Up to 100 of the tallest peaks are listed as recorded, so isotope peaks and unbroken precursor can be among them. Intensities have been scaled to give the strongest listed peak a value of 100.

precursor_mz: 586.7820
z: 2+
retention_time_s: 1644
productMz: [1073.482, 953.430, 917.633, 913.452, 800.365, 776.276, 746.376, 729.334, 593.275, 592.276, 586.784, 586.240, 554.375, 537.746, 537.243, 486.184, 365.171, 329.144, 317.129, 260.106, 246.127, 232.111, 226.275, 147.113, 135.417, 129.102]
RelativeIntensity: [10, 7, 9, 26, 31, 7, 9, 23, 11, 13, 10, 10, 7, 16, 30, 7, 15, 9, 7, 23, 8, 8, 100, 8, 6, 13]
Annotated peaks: y1 +K at 147.113; y5 at 592.276; y6 +H at 729.334; y6++ at 365.171; y7 +A at 800.365; y8 +L at 913.452; y9 +C(cam) at 1073.482; y9++ at 537.243; b2 +VC(cam) at 260.106; y1-H2O at 129.102; a2 at 232.111; p++ at 586.784; int. GVC(cam) at 317.129; y9++ 13C at 537.746
Candidate: VC(cam)LAHGVC(cam)EK (very strong, 99%)
PTMs: carbamidomethylation on C2 and carbamidomethylation on C8
Chemical formula: C48H81N15O15S2
Monoisotopic mass: 1171.5478 Da
Mass error: +1.4 ppm
Matched intensity: 55%
Backbone bonds with an ion: 6 of 9
Taxon: Chlamydomonas reinhardtii
Neutral mass: 1171.549 Da

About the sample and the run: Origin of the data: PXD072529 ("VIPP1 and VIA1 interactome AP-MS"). The study's record names Synechocystis sp. PCC 6803 and Chlamydomonas reinhardtii. Sample conditions: extract: co-immunoprecipitation eluate, in-gel trypsin digest. Enzyme: trypsin. MS/MS fragmentation: HCD.